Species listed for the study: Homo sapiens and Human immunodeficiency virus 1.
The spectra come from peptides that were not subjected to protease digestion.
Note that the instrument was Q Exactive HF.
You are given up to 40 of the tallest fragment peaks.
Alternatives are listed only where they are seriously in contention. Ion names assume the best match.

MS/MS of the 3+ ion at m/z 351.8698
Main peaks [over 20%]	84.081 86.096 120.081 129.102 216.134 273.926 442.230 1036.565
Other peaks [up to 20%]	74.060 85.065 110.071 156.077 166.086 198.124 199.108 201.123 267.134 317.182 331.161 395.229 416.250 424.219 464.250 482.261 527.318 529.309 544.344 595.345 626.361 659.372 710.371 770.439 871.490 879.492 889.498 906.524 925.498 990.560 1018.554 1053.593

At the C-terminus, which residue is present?
F (phenylalanine).

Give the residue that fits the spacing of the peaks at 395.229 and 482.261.
Observed difference: 87.032. Matching residue: serine (S). Residue mass: 87.032.

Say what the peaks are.
166.086 = y1+, 267.134 = y2+, 395.229 = y3+, 482.261 = y4+, 595.345 = y5+, 710.371 = y6+, 925.498 = y8+, 216.134 = b2+, 659.372 = b6+, 464.250 = y4-H2O+, 198.124 = b2-H2O+, 199.108 = b2-NH3+, 442.230 = b4-NH3+, 770.439 = b7-NH3+, 871.490 = b8-NH3+, 1053.593 = prec+, 317.182 = int(SKT), 331.161 = int(SKD), 74.060 = immonium T, 84.081 = immonium K-NH3, 86.096 = immonium L/I, 120.081 = immonium F

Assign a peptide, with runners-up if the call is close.
KSKDISKTF (prob. 99%)